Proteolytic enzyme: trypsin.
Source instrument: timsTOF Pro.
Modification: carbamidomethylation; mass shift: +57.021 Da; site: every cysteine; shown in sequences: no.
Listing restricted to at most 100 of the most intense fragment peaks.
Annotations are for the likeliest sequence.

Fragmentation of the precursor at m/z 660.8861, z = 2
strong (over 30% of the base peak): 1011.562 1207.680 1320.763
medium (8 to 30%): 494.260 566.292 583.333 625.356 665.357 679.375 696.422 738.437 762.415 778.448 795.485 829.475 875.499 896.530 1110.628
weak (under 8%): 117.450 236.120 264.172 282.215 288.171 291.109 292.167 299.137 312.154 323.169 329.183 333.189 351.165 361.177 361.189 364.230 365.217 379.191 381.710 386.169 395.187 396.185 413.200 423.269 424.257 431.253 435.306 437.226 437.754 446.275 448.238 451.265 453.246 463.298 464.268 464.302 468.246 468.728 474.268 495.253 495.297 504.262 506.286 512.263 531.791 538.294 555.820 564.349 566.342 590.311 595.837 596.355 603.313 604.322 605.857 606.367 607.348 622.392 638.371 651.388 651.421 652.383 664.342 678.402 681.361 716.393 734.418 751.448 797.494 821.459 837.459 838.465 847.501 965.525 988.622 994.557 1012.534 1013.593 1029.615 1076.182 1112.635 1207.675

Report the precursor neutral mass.
1319.758 Da, the result of (m/z minus 1.00728) times 2.

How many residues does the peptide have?
It contains 11 residues.

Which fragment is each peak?
* 333.19 = y2 +WK
* 446.28 = y3 +I
* 583.33 = y4 +H
* 696.42 = y5 +L
* 795.49 = y6 +V
* 896.53 = y7 +T
* 1011.56 = y8 +D
* 506.29 = y8^2
* 1110.63 = y9 +V
* 555.82 = y9^2
* 1207.68 = y10 +P
* 625.36 = b6
* 738.44 = b7 +L
* 875.50 = b8 +H
* 778.45 = y6-17
* 595.84 = y10-17^2
* 607.35 = b6-18
* 282.22 = a3
* 847.50 = a8
* 652.38 = precursor-17^2
* 1320.76 = precursor
* 312.15 = int. PVD
* 364.23 = int. LHI
* 413.20 = int. PVDT
* 437.23 = int. HIW
* 451.27 = int. TVLH
* 463.30 = int. VLHI

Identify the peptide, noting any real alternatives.
1) IPVDTVLHIWK: confident, 99%

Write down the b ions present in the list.
b6, b7 and b8.

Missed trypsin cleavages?
Missed cleavages: none.

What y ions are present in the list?
y2, y3, y4, y5, y6, y7, y8, y9 and y10.